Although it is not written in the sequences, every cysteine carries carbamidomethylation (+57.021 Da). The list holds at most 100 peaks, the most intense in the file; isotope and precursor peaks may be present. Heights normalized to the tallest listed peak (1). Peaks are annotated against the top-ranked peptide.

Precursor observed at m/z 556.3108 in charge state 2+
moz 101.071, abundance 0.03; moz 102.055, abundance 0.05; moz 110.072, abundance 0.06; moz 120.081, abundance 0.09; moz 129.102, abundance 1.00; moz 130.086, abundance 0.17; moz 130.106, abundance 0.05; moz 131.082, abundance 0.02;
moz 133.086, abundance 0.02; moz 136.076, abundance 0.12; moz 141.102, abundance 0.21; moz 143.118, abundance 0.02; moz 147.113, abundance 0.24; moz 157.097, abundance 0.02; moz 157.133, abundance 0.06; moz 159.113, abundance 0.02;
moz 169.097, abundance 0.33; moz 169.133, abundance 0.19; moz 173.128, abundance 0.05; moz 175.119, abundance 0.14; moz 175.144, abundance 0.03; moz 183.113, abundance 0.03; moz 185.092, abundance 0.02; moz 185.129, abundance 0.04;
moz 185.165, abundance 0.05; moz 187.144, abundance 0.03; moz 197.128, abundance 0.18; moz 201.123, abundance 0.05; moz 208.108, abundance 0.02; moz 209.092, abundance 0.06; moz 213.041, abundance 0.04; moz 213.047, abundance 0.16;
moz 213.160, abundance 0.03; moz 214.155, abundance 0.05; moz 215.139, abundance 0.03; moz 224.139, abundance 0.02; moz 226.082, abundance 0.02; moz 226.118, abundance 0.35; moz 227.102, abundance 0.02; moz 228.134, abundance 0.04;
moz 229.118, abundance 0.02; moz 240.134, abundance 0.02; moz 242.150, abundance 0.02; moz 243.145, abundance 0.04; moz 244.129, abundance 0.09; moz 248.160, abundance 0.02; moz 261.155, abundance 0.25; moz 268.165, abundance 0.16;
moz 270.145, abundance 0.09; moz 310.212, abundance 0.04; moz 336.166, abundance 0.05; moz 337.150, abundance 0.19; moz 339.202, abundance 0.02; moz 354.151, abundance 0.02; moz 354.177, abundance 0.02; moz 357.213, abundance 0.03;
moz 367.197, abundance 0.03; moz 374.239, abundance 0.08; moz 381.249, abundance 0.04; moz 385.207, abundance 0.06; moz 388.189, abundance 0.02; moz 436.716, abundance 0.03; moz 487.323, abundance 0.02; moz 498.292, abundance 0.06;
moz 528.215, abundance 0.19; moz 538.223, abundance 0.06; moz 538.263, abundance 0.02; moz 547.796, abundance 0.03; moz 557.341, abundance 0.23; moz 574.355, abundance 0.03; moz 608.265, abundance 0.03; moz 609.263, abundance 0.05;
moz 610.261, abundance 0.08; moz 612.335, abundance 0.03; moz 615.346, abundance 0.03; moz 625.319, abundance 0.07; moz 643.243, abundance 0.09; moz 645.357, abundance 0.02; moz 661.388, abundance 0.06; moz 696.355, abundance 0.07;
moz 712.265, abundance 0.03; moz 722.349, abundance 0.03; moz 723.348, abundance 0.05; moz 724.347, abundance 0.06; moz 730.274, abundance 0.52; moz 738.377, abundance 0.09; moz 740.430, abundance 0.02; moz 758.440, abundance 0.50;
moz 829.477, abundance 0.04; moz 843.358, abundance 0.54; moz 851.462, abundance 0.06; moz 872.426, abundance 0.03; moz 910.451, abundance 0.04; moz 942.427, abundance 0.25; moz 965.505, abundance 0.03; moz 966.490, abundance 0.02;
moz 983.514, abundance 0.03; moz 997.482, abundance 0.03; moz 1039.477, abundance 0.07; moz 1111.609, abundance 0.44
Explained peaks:
m/z 101.071: imm. Q
m/z 129.102: y1-H2O
m/z 130.086: y1-NH3
m/z 130.106: y1-H2O 13C
m/z 147.113: y1
m/z 226.082: b2
m/z 243.145: y2-H2O
m/z 244.129: y2-NH3
m/z 261.155: y2
m/z 336.166: b3-H2O
m/z 337.150: b3-NH3
m/z 354.177: b3
m/z 357.213: y3-NH3
m/z 374.239: y3
m/z 385.207: internal PSSL
m/z 487.323: y4
m/z 498.292: internal PSSLL
m/z 538.263: b5
m/z 547.796: precursor-NH3++
m/z 574.355: y5
m/z 608.265: b6-NH3
m/z 612.335: internal PSSLLN
m/z 661.388: y6
m/z 738.377: b7
m/z 740.430: y7-H2O
m/z 758.440: y7
m/z 851.462: b8
m/z 965.505: b9
m/z 1111.609: precursor
Candidates, best first:
1) [Gln->pyro-Glu]-QNKPSSLLNK: near certain
Mods: cyclisation to pyroglutamate on the N-terminus; Chemical formula: C48H82N14O16; Error: +3.3 ppm; Cleavages seen: 8 of 9; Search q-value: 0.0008; Neutral mass: 1110.607 Da; Residues whose order the peaks leave open: Q1-N2

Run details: Sample species: Nicotiana benthamiana. Experimental condition: material: leaf; extract: streptavidin-enriched biotinylated proteins; treatment: biotin labelling; method: Q Exactive HF, top7; pooled peak list. Digestion: trypsin. Fragment m/z values are singly charged equivalents where a charge could be assigned, and as recorded otherwise.